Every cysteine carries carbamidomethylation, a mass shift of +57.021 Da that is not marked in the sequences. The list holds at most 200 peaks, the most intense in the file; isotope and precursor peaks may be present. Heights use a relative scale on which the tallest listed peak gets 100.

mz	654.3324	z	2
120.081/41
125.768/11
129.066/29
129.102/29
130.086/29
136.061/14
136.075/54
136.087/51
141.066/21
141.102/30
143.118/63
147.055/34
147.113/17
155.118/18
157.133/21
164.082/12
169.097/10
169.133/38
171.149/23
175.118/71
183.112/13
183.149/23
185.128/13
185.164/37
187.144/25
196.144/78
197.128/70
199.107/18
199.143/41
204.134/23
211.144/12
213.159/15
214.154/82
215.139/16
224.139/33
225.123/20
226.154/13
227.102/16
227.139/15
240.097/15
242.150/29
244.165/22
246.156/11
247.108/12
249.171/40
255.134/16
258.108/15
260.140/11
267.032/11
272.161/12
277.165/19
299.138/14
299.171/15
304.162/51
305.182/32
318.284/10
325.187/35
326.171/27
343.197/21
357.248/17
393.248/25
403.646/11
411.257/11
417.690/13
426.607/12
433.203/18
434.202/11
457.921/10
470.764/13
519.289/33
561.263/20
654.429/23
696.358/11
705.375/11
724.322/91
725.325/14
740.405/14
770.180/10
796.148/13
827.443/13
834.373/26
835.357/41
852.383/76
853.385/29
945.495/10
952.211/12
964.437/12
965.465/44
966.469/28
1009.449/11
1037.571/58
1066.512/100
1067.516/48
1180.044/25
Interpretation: QLTIQYQEER [secure]
Modifications: none | Precursor mass error: -1.1 ppm | Intensity explained: 39% | From protein: Tyrosine-protein phosphatase non-receptor type 7 (PTPN7, P35236) | Protein positions: 235-244 | Taxon: Homo sapiens | Measured neutral mass: 1306.650 Da | Residues whose order the peaks leave open: Q1-L2
Matched peaks:
  136.075 imm Y
  175.118 y1
  214.154 a2
  224.139 b2-H2O
  225.123 b2-NH3
  242.150 b2
  304.162 y2
  325.187 b3-H2O
  326.171 b3-NH3
  343.197 b3
  417.690 y6-H2O²⁺
  433.203 y3
  434.202 y3 iso1
  561.263 y4
  724.322 y5
  725.325 y5 iso1
  834.373 y6-H2O
  835.357 y6-NH3
  852.383 y6
  853.385 y6 iso1
  965.465 y7
  966.469 y7 iso1
  1066.512 y8
  1067.516 y8 iso1

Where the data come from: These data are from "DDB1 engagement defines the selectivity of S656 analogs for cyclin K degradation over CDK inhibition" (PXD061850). Sample from Homo sapiens. The study characterises S656, a molecular glue degrader that drives CRL4-dependent degradation of cyclin K, found in a phenotypic screen of primary acute myeloid leukemia specimens. Whole-proteome mass spectrometry compared OCI-AML5 cells treated for 5 hours with 8 µM S656 or DMSO vehicle in biological triplicate. Recorded for this sample: strain: OCI-AML5; material: cells. Peptides were generated by digestion with trypsin. MS instrument: Q Exactive HF | fragmentation: HCD.